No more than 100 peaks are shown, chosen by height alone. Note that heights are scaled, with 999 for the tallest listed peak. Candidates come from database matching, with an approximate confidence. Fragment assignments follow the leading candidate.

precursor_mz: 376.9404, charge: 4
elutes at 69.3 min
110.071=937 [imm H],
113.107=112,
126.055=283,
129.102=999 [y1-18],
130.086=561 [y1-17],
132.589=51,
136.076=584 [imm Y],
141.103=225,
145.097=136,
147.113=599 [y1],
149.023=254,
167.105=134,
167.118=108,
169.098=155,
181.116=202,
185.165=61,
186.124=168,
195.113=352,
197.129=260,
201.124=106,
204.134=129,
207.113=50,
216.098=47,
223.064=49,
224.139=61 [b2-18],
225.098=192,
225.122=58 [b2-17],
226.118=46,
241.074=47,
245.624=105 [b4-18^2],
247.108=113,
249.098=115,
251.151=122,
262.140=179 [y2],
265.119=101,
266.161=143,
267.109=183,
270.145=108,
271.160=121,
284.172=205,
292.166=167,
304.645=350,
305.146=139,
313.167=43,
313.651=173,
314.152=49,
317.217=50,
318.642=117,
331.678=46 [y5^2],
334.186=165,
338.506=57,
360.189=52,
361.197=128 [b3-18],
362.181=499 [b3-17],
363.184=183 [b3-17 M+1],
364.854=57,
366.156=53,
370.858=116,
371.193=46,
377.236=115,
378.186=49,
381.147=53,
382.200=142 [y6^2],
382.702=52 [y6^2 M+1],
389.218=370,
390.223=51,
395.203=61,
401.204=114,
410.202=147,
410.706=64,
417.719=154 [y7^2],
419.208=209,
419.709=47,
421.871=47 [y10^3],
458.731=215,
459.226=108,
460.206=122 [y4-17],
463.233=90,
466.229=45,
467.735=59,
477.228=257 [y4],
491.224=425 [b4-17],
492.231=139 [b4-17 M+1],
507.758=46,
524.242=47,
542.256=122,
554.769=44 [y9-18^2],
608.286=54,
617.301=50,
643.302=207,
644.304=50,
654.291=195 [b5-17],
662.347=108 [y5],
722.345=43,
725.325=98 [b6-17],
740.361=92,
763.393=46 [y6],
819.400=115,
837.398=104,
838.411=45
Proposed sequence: QLHEYATK(+57.02)NTDK
Chance of being right: 90%
Runners-up: none found
PTMs: carbamidomethylation on K8; Monoisotopic mass: 1503.7318 Da; Precursor error: +0.5 ppm; Intensity explained: 44%; Bond coverage: 7 of 11; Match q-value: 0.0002; Observed mass: 1503.732 Da; Order not fixed by the main ion series: Q1-L2, H3-Y5, N9-T10

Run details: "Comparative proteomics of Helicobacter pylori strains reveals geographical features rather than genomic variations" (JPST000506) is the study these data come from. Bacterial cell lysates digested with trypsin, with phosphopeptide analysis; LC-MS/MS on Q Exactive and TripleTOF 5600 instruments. Sample conditions: organism: Helicobacter pylori. The protease used was trypsin.